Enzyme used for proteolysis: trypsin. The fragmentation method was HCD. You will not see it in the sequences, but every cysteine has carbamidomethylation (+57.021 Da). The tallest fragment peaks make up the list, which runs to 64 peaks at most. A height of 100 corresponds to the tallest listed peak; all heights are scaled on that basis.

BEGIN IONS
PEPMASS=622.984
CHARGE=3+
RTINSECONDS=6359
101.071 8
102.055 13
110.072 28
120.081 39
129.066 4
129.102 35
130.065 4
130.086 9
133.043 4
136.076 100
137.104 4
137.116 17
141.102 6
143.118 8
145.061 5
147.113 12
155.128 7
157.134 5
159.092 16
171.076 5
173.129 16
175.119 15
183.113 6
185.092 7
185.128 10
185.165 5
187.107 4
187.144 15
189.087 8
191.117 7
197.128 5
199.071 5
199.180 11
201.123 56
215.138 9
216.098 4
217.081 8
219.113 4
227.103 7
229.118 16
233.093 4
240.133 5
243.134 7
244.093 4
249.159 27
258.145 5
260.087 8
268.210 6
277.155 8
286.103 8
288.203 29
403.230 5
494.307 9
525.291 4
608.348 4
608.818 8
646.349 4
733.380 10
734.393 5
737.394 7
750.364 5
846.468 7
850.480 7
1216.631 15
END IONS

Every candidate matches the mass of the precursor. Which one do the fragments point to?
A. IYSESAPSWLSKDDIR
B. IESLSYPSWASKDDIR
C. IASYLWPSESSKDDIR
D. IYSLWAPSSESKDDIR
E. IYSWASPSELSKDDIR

Choice A (IYSESAPSWLSKDDIR). Count of matched b and y ions: 9 for A, 6 for B, 7 for C, 7 for D and 7 for E.

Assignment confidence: 99%
Assigned peaks: 102.06 -> imm. E, 136.08 -> imm. Y, 159.09 -> imm. W, 175.12 -> y1, 249.16 -> a2, 277.16 -> b2, 288.20 -> y2, 403.23 -> y3, 608.82 -> y10++, 646.35 -> y5, 733.38 -> y6, 846.47 -> y7, 1216.63 -> y10